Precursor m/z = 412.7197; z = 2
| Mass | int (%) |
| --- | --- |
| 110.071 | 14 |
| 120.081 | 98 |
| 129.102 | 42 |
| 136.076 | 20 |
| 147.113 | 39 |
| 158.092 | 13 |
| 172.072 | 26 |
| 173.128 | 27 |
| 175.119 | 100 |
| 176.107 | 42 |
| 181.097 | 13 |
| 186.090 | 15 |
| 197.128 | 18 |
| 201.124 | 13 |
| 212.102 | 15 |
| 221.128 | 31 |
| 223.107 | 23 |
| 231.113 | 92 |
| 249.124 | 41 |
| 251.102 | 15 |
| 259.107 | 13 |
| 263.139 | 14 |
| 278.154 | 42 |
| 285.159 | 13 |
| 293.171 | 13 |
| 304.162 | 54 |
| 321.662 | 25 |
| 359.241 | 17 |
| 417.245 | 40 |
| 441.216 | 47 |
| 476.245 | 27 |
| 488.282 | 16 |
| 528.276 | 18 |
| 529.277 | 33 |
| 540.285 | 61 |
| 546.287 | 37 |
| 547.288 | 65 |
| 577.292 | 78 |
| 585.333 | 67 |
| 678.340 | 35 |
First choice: NGLVYMK, 99%
Mass error: -1.7 ppm | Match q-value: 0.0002 | Protein: Protein-glutamine gamma-glutamyltransferase K (TGM1, F1MBB7) | Residues: 513-519 | Measured neutral mass: 823.425 Da | Order not fixed by the main ion series: N1-G2
Assigned peaks: y1-H2O 129.102, imm. Y 136.076, y1 147.113, b2 172.072, y2 278.154, b3 285.159, y3 441.216, b5-H2O 529.277, y4 540.285, b5 547.288

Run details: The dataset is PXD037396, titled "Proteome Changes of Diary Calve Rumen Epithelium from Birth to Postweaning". Organism of origin: Bos taurus. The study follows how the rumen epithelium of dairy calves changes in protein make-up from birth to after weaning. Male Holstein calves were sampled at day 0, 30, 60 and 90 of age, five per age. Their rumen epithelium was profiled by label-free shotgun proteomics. Experimental condition: strain: Holstein; material: rumen epithelium. The protease used was trypsin. Fragmentation by HCD; spectra measured on Q Exactive HF.